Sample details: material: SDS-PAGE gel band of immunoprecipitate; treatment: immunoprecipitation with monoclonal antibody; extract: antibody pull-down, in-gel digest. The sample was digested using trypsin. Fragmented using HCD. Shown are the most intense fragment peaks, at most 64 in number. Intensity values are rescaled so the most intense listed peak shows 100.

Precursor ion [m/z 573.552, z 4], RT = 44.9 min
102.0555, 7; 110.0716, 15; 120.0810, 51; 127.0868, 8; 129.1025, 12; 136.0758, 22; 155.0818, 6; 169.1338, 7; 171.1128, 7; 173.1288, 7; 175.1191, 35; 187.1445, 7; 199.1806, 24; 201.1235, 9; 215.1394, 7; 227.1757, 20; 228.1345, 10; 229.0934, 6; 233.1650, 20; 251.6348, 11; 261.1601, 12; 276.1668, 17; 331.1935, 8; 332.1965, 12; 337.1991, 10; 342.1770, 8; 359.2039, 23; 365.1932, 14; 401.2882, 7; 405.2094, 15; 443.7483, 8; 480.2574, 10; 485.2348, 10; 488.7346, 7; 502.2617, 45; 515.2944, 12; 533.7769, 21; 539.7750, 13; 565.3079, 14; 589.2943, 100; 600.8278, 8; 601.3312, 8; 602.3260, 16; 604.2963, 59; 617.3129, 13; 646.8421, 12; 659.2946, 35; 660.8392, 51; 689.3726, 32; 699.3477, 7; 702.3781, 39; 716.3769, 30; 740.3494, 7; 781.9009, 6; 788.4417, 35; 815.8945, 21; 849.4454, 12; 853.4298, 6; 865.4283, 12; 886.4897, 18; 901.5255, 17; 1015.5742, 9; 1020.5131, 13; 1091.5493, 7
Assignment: VAGHPNIVINNAAGNFISPTER
Match probability: 99%
From protein: 2,4-dienoyl-CoA reductase [(3E)-enoyl-CoA-producing], mitochondrial (DECR1, Q16698)
Protein's organism: Homo sapiens
Residues whose order the peaks leave open: V1-A2, P5-I7, G14-N15, T20-E21
Fragment annotation:
y5 589.2943
immonium F 120.0810
y4 502.2617
y6 702.3781
b8 788.4417
y1 175.1191
b7 689.3726
int FI-CO 233.1650
b9 901.5255
immonium H 110.0716
y3 405.2094
b4 365.1932
b11++ 565.3079
y9 1020.5131
int FI 261.1601
y7 849.4454
y4++ 251.6348
a4 337.1991
y4-NH3 485.2348
b3 228.1345
b10 1015.5742
int IS 201.1235
int INN 342.1770
b12++ isotope 601.3312
b12++ 600.8278
b2 171.1128
int IS-CO 173.1288
y10 1091.5493
immonium E 102.0555
int NN 229.0934